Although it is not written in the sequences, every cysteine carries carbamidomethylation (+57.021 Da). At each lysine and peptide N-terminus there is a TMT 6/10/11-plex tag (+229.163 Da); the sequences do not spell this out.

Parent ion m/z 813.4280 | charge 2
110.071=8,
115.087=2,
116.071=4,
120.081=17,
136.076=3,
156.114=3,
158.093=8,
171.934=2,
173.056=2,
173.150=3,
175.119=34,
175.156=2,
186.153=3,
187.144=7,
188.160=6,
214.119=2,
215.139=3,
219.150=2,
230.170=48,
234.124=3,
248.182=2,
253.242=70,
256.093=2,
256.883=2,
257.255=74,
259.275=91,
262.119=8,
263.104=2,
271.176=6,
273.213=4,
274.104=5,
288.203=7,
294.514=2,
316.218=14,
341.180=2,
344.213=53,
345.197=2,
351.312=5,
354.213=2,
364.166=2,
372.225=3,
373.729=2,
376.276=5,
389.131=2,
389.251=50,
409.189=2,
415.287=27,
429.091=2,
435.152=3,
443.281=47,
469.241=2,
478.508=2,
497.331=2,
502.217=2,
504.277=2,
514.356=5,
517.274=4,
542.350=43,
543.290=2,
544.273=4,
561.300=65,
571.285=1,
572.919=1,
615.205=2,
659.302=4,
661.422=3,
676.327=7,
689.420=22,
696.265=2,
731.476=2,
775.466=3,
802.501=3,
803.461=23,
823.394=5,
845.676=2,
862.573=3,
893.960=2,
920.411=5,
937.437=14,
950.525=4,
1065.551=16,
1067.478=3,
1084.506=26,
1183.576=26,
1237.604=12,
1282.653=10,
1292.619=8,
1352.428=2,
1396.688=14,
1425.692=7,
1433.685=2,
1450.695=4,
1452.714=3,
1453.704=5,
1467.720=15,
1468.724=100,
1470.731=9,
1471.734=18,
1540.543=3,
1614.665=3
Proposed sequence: NVVFNFDGDTLR - high, 99%
Modifications: only the fixed ones
Elemental formula: C70[13C]4H113N18[15N]O22
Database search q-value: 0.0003
Protein match: Uncharacterized protein (MGAL_10B064534, A0A8B6EUQ5)
Protein's organism: Mytilus galloprovincialis
Precursor neutral mass: 1624.841 Da
Interpreted peaks: imm(F) at 120.08, y1-NH3+ at 158.09, internal DG at 173.06, y1+ at 175.12, internal TL-CO at 187.14, internal TL at 215.14, whole tag at 230.17, internal FN-CO at 234.12, internal GDT-H2O at 256.09, internal FN at 262.12, internal FD at 263.10, y2-NH3+ at 271.18, internal GDT at 274.10, y2+ at 288.20, a1+ at 316.22, b1+ at 344.21, y3-NH3+ at 372.23, internal DGDT at 389.13, y3+ at 389.25, internal FNF at 409.19, a2+ at 415.29, internal FDGD at 435.15, b2+ at 443.28, y4+ at 504.28, a3+ at 514.36, b3+ at 542.35, y5-H2O+ at 543.29, y5-NH3+ at 544.27, y5+ at 561.30, y6-NH3+ at 659.30, a4+ at 661.42, y6+ at 676.33, b4+ at 689.42, a5+ at 775.47, b5+ at 803.46, y7+ at 823.39, y8-NH3+ at 920.41, y8+ at 937.44, b6+ at 950.53, b7+ at 1065.55, y9-NH3+ at 1067.48, y9+ at 1084.51, y10+ at 1183.58, b9+ at 1237.60, y11+ at 1282.65

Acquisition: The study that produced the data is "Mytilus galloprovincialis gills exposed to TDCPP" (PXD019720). Sample source (organism): Mytilus galloprovincialis. Recorded for this sample: run type: fraction series; material: gills; mixed conditions: control, solvent control (acetone) and TDCPP 10 µg/L at 7 and 28 days; extract: high pH reversed-phase peptide fraction; fraction: fraction 5. Digested with trypsin. What were the spectra measured on? LTQ Orbitrap Elite.